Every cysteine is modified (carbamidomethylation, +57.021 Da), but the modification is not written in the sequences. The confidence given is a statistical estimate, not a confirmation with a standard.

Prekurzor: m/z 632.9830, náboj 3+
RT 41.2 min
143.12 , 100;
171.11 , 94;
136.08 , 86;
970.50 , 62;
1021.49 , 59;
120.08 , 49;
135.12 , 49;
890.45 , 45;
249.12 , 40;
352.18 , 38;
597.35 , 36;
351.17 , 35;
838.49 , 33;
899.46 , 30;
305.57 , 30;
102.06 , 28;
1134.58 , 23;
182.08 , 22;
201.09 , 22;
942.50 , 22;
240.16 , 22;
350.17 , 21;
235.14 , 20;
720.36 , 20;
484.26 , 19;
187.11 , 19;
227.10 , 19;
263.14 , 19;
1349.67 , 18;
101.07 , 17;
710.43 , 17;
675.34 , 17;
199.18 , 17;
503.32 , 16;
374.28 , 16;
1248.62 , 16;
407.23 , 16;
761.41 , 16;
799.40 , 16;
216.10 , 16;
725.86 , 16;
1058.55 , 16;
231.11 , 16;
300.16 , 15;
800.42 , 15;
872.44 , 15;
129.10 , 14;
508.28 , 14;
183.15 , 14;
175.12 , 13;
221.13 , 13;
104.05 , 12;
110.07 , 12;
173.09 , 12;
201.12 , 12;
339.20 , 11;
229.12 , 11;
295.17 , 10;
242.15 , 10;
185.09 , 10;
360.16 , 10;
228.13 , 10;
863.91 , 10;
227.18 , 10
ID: VAEFTTNLMEEEEK[Label:13C(6)]SK[Label:13C(6)]
Assignment confidence: confident
Modifications: a heavy SILAC label on K14 and a heavy SILAC label on K16; Calculated mass: 1895.9225 Da; Intensity explained: 43%; Cleavages seen: 12 of 15; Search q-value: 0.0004; From protein: Myosin-9 (Myh9, Q8VDD5); Neutral mass: 1895.927 Da; Residues whose order the peaks leave open: V1-A2, S15-K16
Fragment ions: a2 at 143.12, b2 at 171.11, y8 at 1021.49, imm(F) at 120.08, y1-H2O at 135.12, y7 at 890.45, imm(E) at 102.06, y9 at 1134.58, y2 at 240.16, internal-FTT at 350.17, y11 at 1349.67, y11(2+) at 675.34, y4 at 503.32, y3 at 374.28, y10 at 1248.62, y6 at 761.41, y13(2+) at 799.40, y12(2+) at 725.86, b3 at 300.16, y7-H2O at 872.44, imm(M) at 104.05, y14(2+) at 863.91

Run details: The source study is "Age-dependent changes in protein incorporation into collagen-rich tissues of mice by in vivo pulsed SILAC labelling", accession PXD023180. The analysed material came from Mus musculus. The sample: treatment: pulsed SILAC heavy lysine diet. Digestion of the proteins employed trypsin. MS2 fragmentation method: HCD.